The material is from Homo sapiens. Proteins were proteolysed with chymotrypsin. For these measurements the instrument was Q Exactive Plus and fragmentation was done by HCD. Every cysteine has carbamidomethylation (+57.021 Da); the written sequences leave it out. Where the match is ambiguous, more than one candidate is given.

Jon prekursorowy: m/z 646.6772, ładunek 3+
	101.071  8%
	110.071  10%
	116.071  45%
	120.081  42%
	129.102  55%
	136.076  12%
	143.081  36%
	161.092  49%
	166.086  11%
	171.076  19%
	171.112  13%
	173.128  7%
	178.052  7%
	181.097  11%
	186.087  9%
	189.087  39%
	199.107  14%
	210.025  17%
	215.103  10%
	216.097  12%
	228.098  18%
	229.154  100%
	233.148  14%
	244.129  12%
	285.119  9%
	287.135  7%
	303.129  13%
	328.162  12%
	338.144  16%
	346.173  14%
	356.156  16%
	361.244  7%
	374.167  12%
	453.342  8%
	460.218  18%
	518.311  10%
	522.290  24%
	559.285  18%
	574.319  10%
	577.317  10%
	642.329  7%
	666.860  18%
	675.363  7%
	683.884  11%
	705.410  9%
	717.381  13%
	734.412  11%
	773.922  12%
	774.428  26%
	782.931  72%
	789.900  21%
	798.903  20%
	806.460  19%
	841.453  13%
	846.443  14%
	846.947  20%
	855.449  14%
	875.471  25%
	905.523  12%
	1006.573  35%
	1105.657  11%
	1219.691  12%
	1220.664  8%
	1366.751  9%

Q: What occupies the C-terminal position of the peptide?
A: Leucine or isoleucine, symbol L/I.

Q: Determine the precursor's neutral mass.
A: Multiplying (m/z − 1.00728) by 3 gives a neutral mass of 1937.010 Da.

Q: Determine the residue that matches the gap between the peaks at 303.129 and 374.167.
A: Observed 71.038, residue mass 71.037, matched to alanine (A).

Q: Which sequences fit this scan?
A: STGGAPTFNVTVTKTDKTL
Estimated confidence: high

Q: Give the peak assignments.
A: y2 233.15; y3 361.24; y5 577.32; y6 705.41; y7 806.46; y8 905.52; y9 1006.57; y10 1105.66; y11 1219.69; y12 1366.75; y12++ 683.88; y13++ 734.41; y14++ 782.93; y16++ 846.95; y17++ 875.47; b2 189.09; b4 303.13; b5 374.17; y12-NH3++ 675.36; y14-H2O++ 773.92; y14-NH3++ 774.43; b2-H2O 171.08; b3-H2O 228.10; b4-H2O 285.12; b5-H2O 356.16; a2 161.09; a5 346.17; PT-CO internal 171.11; PT-H2O internal 181.10; GGA internal 186.09; PT internal 199.11; TGG internal 216.10; DK internal 244.13; TGGA internal 287.14; PTFN internal 460.22; PTFNV internal 559.29; imm F 120.08

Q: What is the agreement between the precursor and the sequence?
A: theoretical_mz=646.6775; error=-0.4 ppm.

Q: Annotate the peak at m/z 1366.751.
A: Identity of m/z 1366.751: y12 - the last 12 residues (FNVTVTKTDKTL), charge 1+.

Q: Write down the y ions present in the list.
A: y2, y3, y5, y6, y7, y8, y9, y10, y11, y12, y13, y14, y16 and y17.

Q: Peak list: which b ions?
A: b2, b4 and b5.